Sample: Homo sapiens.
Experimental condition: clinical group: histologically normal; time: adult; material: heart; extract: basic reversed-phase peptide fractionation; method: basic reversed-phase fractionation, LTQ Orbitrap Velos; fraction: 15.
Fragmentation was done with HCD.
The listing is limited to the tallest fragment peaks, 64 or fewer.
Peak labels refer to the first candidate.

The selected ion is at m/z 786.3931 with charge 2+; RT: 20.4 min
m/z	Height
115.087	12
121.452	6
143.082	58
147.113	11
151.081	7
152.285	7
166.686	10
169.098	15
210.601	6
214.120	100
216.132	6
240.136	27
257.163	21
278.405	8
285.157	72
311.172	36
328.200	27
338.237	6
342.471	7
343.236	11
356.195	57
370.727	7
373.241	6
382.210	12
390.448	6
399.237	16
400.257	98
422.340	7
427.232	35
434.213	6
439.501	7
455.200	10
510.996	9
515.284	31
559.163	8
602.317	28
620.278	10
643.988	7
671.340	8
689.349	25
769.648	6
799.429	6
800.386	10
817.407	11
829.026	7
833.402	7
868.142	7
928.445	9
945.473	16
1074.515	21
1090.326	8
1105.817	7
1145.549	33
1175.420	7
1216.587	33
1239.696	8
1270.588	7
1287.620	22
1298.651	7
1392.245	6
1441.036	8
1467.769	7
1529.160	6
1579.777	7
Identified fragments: y(1)+ +K 147.113, y(3)+ +PV 343.236, y(4)+ +G 400.257, y(5)+ +N[+0.9840] 515.284, y(6)+ +S 602.317, y(7)+ +S 689.349, y(8)+ +Q 817.407, y(9)+ +Q 945.473, y(10)+ +E 1074.515, y(11)+ +A 1145.549, y(12)+ +A 1216.587, y(13)+ +A 1287.620, b(2)+ +AA 143.082, b(3)+ +A 214.120, b(4)+ +A 285.157, b(5)+ +A 356.195, b(6)+ +A 427.232, y(7)-H2O+ 671.340, y(8)-NH3+ 800.386, y(9)-NH3+ 928.445, y(13)-NH3+ 1270.588, a(2)+ 115.087, a(4)+ 257.163, a(5)+ 328.200, a(6)+ 399.237
Ranking:
- AAAAAAAEQQSSN[+0.9840]GPVK [0.99]
Calculated monoisotopic mass: 1570.7587 Da | Error: +8.2 ppm | Share of listed intensity explained: 69% | Source protein: Beta-sarcoglycan (SGCB, Q16585) | Protein positions: 3-19 | Taxon: Homo sapiens | Precursor neutral mass: 1570.772 Da